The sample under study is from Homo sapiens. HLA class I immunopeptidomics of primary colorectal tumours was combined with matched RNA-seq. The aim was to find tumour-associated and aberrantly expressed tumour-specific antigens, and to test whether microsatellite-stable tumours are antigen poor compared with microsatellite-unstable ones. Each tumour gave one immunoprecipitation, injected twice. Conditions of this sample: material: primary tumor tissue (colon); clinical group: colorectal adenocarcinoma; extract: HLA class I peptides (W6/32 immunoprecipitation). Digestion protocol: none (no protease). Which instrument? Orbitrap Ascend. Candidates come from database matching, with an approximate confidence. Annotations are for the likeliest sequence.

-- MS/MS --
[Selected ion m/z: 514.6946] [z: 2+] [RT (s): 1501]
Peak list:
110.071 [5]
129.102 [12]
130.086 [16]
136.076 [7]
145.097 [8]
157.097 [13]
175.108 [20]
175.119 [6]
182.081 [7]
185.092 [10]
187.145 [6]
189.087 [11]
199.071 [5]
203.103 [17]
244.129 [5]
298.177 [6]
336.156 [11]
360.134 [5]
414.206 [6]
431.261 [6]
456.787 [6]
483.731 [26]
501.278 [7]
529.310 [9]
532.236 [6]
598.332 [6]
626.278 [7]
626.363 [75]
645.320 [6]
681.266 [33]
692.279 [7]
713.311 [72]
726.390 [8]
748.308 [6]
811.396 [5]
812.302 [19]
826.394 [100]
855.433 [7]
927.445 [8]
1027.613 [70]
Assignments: y3 360.13, y6 681.27, y7 812.30, y7-CH4SO 748.31, b2-H2O 199.07, a2 189.09, imm H 110.07, imm Y 136.08
Ranked matches: {"DTMGTYHGM[Oxidation]": 0.90}
Error: +0.7 ppm | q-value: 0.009 | From protein: Parafibromin (CDC73, Q6P1J9) | Location: 310-318 | Residues whose order the peaks leave open: D1-T2, G4-Y6, H7-M9